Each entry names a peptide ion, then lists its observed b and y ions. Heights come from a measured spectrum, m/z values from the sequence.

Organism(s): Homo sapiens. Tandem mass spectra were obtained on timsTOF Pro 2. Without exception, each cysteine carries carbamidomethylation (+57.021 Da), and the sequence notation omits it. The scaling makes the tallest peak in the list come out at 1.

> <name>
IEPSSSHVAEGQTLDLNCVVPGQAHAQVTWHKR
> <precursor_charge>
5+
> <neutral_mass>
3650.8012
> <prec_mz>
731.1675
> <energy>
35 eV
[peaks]
243.134	0.59 <b2>
303.214	0.10 <y2>
440.273	0.56 <y3>
519.249	0.34 <b10++>
581.815	0.51 <y9++>
611.789	0.23 <b12++>
617.334	0.43 <y10++>
626.352	0.29 <y4>
662.312	0.27 <b13++>
681.363	0.31 <y11++>
709.874	0.51 <y12++>
727.400	0.40 <y5>
738.342	0.11 <b7>
758.400	1.00 <y13++>
776.368	0.46 <b15++>
807.934	0.23 <y14++>
826.468	0.23 <y6>
832.910	0.32 <b16++>
837.410	0.12 <b8>
857.468	0.36 <y15++>
937.484	0.24 <y16++>
954.527	0.23 <y7>
969.947	0.47 <b18++>
994.505	0.46 <y17++>
1025.564	0.23 <y8>
1094.511	0.57 <b11>
1108.561	0.10 <y19++>
1162.623	0.32 <y9>
1165.103	0.26 <y20++>
1215.627	0.55 <y21++>
1222.570	0.28 <b12>
1233.660	0.32 <y10>
1323.618	0.46 <b13>
1515.793	0.20 <y13>
1551.729	0.41 <b15>

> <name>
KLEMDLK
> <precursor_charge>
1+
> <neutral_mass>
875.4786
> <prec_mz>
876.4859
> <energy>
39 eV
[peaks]
375.224	0.26 <y3>
502.269	0.20 <b4>
506.264	0.54 <y4>
617.296	0.70 <b5>
635.307	0.80 <y5>
730.380	0.42 <b6>
748.391	1.00 <y6>

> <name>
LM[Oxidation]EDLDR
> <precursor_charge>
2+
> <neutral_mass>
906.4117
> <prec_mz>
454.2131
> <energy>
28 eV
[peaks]
261.127	0.09 <b2>
290.146	0.16 <y2>
390.169	0.11 <b3>
403.230	0.50 <y3>
505.196	0.21 <b4>
518.257	0.47 <y4>
618.280	0.06 <b5>
647.299	1.00 <y5>
794.335	0.25 <y6>

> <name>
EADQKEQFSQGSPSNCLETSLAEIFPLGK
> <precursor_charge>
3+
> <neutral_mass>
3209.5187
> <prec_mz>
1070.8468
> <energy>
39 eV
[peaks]
414.271	0.89 <y4>
561.340	0.46 <y5>
652.858	0.71 <y12++>
674.424	0.60 <y6>
701.310	0.11 <b6>
803.466	0.29 <y7>
817.358	0.13 <b15++>
829.369	0.15 <b7>
874.503	0.14 <y8>
953.915	1.00 <b17++>
981.996	0.66 <y18++>
987.587	0.31 <y9>
1010.506	0.64 <y19++>
1118.052	0.63 <y21++>
1169.019	0.64 <b21++>
1175.667	0.90 <y11>
1191.586	0.44 <y22++>
1204.537	0.76 <b22++>
1304.710	0.51 <y12>
1325.600	0.13 <b24++>
1335.581	0.28 <b12>
1399.135	0.69 <b25++>
1417.794	0.13 <y13>
1448.213	0.25 <y26++>
1504.203	0.48 <b27++>

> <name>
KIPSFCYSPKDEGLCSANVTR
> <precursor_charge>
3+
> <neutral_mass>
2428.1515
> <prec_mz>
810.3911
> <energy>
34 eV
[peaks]
276.167	0.95 <y2>
375.235	0.30 <y3>
426.271	0.61 <b4>
489.278	0.49 <y4>
560.315	0.58 <y5>
604.810	0.39 <b10++>
647.347	0.13 <y6>
723.854	0.53 <y13++>
726.845	1.00 <b12++>
767.370	0.77 <y14++>
807.378	0.55 <y7>
811.898	0.16 <b14++>
920.462	0.56 <y8>
977.483	0.14 <y9>
983.466	0.18 <b8>
1002.451	0.58 <y17++>
1045.967	0.13 <y18++>
1094.494	0.68 <y19++>
1106.526	0.78 <y10>
1128.027	0.49 <b20++>
1151.036	0.42 <y20++>
1323.640	0.14 <b11>
1446.701	0.47 <y13>

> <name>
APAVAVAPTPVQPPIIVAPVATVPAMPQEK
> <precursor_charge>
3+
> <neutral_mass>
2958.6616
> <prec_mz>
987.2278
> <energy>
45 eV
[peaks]
240.134	0.12 <b3>
339.203	0.87 <b4>
410.240	0.65 <b5>
501.267	0.55 <y4>
509.308	0.54 <b6>
580.345	1.00 <b7>
634.339	0.52 <y12++>
669.858	0.64 <y13++>
677.398	0.25 <b8>
703.344	0.65 <y6>
778.446	0.30 <b9>
800.397	0.67 <y7>
899.466	0.52 <y8>
929.529	0.45 <y18++>
974.567	0.57 <b11>
1000.513	0.59 <y9>
1071.550	0.52 <y10>
1102.625	0.52 <b12>
1170.619	0.27 <y11>
1226.188	0.83 <y24++>
1267.672	0.75 <y12>
1338.709	0.52 <y13>
1409.815	0.60 <b15>
1437.777	0.24 <y14>
1693.005	0.47 <b18>

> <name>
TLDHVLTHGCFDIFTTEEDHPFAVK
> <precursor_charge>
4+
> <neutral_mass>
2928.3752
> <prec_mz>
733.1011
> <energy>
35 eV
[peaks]
317.218	0.65 <y3>
349.703	0.71 <y6++>
407.216	0.25 <y7++>
471.738	0.67 <y8++>
487.756	0.26 <b9++>
536.259	0.59 <y9++>
561.340	0.74 <y5>
566.293	0.23 <b5>
567.772	0.34 <b10++>
586.783	0.51 <y10++>
641.306	0.38 <b11++>
698.398	0.10 <y6>
698.819	0.46 <b12++>
710.841	1.00 <y12++>
755.361	0.58 <b13++>
767.383	0.30 <y13++>
780.425	0.54 <b7>
813.425	0.20 <y7>
828.896	0.10 <b14++>
942.468	0.50 <y8>
1006.957	0.20 <y17++>
1071.510	0.24 <y9>
1172.558	0.11 <y10>
1273.606	0.11 <y11>
1420.674	0.13 <y12>

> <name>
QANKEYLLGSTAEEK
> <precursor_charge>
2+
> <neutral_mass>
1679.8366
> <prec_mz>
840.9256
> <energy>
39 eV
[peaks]
276.155	0.79 <y2>
314.146	0.67 <b3>
405.198	0.60 <y3>
476.235	0.72 <y4>
571.283	1.00 <b5>
577.283	0.64 <y5>
664.315	0.89 <y6>
721.336	0.58 <y7>
734.347	0.71 <b6>
834.420	0.65 <y8>
847.431	0.54 <b7>
947.504	0.61 <y9>
960.515	0.31 <b8>
1104.568	0.61 <b10>
1110.568	0.44 <y10>
1205.616	0.33 <b11>
1239.610	0.93 <y11>
1367.705	0.51 <y12>
1405.696	0.15 <b13>
1534.738	0.17 <b14>

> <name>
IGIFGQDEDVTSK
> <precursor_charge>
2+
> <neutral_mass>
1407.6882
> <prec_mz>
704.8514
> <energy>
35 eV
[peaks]
284.197	1.00 <b3>
335.193	0.73 <y3>
431.265	0.50 <b4>
434.261	0.56 <y4>
549.288	0.59 <y5>
616.345	0.20 <b6>
678.330	0.08 <y6>
731.372	0.28 <b7>
793.357	0.48 <y7>
921.416	0.52 <y8>
978.437	0.73 <y9>
1125.506	0.66 <y10>
1238.590	0.09 <y11>
1295.611	0.34 <y12>

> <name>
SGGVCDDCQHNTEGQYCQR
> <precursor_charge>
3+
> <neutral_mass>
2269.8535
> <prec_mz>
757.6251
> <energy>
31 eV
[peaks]
301.151	1.00 <b4>
461.181	0.51 <b5>
558.695	0.53 <b10++>
576.208	0.30 <b6>
615.717	0.51 <b11++>
666.241	0.64 <b12++>
730.762	0.55 <b13++>
811.352	0.38 <y6>
905.847	0.70 <y14++>
940.394	0.94 <y7>
985.862	0.43 <y15++>
1092.418	0.31 <y18++>
1155.485	0.58 <y9>
1230.426	0.90 <b11>
1420.602	0.55 <y11>

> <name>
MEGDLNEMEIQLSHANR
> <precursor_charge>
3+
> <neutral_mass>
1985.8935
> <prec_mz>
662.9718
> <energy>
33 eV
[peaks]
261.090	0.27 <b2>
289.162	0.39 <y2>
318.112	0.72 <b3>
360.199	0.93 <y3>
413.220	0.57 <y7++>
433.139	0.84 <b4>
497.258	0.86 <y4>
534.283	0.55 <y9++>
546.223	0.14 <b5>
584.290	1.00 <y5>
599.803	0.70 <y10++>
660.266	0.15 <b6>
664.325	0.82 <y11++>
697.374	0.88 <y6>
721.346	0.14 <y12++>
777.888	0.58 <y13++>
789.308	0.92 <b7>
825.433	0.78 <y7>
928.434	0.92 <y16++>
938.517	0.97 <y8>
1067.559	0.84 <y9>
1198.600	0.96 <y10>
1327.642	0.72 <y11>
1441.685	0.64 <y12>

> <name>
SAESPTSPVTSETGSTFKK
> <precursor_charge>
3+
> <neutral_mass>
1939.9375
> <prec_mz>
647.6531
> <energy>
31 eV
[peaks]
288.119	0.35 <b3>
305.682	0.33 <y5++>
375.151	0.30 <b4>
422.276	0.14 <y3>
492.753	0.32 <y9++>
523.324	0.28 <y4>
543.277	0.25 <y10++>
592.812	0.31 <y11++>
610.356	0.35 <y5>
641.338	1.00 <y12++>
660.284	0.17 <b7>
667.377	0.31 <y6>
684.854	0.38 <y13++>
735.378	0.25 <y14++>
768.425	0.17 <y7>
783.904	0.62 <y15++>
827.420	0.24 <y16++>
891.941	0.22 <y17++>
897.468	0.06 <y8>
957.452	0.14 <b10>
984.500	0.31 <y9>
1085.547	0.44 <y10>
1184.616	0.25 <y11>
1281.668	0.43 <y12>
1368.701	0.33 <y13>